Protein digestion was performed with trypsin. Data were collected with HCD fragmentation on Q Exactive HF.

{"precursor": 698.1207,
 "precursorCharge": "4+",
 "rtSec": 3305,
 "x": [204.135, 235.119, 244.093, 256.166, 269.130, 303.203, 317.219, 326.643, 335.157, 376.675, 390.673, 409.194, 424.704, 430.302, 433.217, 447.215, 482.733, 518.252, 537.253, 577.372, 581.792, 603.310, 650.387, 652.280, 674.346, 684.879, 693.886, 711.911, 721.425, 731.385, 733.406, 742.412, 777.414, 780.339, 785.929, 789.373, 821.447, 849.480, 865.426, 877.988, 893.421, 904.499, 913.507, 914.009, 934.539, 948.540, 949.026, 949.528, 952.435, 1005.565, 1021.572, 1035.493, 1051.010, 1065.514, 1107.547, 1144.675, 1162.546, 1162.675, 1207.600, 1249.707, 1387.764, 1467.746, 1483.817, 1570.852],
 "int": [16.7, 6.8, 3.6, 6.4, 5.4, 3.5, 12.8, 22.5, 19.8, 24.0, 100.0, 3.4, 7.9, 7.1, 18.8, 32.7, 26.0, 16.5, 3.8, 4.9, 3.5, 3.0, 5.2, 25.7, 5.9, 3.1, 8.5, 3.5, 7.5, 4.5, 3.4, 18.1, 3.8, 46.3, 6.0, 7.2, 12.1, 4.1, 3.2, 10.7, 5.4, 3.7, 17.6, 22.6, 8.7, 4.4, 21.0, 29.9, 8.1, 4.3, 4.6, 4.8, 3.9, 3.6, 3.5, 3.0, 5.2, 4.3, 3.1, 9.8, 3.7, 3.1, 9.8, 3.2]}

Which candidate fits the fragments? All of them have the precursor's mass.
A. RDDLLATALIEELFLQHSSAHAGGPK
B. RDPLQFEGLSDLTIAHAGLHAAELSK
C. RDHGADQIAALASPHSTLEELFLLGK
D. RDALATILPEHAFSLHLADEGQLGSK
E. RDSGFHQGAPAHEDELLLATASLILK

Selected: C, RDHGADQIAALASPHSTLEELFLLGK.

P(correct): 0.99
Fragment matches:
y2 204.135
y3 317.219
y4 430.302
y5 577.372
y8 948.540
y10 1162.675
y11 1249.707
y12(2+) 693.886
y13 1483.817
y13(2+) 742.412
y14 1570.852
y14(2+) 785.929
y15(2+) 821.447
y16(2+) 877.988
y17(2+) 913.507
y18(2+) 949.026
y19(2+) 1005.565
b3 409.194
b5 537.253
b5(2+) 269.130
b6 652.280
b6(2+) 326.643
b7 780.339
b7(2+) 390.673
b8 893.421
b8(2+) 447.215
b9(2+) 482.733
b10 1035.493
b10(2+) 518.252
y12-H2O(2+) 684.879
y13-H2O(2+) 733.406
y14-NH3(2+) 777.414
y17-H2O(2+) 904.499
a8 865.426
internal-PH 235.119
internal-DQ 244.093
internal-IAA 256.166
y17(2+) isotope 914.009
y18(2+) isotope 949.528